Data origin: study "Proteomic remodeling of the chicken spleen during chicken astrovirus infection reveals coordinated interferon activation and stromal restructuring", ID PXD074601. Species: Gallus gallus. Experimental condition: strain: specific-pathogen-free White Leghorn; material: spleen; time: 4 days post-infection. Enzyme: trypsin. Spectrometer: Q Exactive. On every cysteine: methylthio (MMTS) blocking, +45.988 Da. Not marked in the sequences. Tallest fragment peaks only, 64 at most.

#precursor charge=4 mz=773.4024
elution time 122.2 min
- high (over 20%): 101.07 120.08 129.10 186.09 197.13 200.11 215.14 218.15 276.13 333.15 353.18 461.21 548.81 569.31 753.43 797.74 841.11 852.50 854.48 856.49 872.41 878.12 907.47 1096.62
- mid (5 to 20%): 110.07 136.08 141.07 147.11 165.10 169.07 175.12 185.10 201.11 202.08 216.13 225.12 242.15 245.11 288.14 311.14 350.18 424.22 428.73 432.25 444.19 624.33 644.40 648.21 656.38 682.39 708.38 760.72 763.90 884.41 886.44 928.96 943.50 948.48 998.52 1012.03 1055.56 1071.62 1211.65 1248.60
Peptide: ELQAQLQEQHIQIDMDVSKPDLTAALR
Est. probability: 0.90
Runners-up: nothing close
Formula: C132H220N38O45S | Calculated mass: 3089.5815 Da | Observed mass: 3089.580 Da | Order not shown by the fragments: E1-Q3, A4-Q5, L6-Q7, E8-Q9, I11-V17, S18-K19, P20-D21, L22-L26
Peak annotations:
m/z 175.12: y1 +R
m/z 644.40: y6
m/z 856.49: y8 +PD
m/z 1071.62: y10 +SK
m/z 943.50: y17++
m/z 1012.03: y18++ +H
m/z 760.72: y20+++ +EQ
m/z 841.11: y22+++ +LQ
m/z 907.47: y24+++ +AQ
m/z 225.12: b2-H2O
m/z 353.18: b3-H2O
m/z 424.22: b4-H2O
m/z 215.14: a2
m/z 101.07: imm. Q
m/z 110.07: imm. H
Probably co-isolated: ANFQISNSDEDPFVAIHVDAK [z=3] - y1 147.11, b2 186.09, y2 218.15, y4 432.25, b4 461.21, y5 569.31, y6 682.39, y7 753.43, y8 852.50, y10 1096.62, y11 1211.65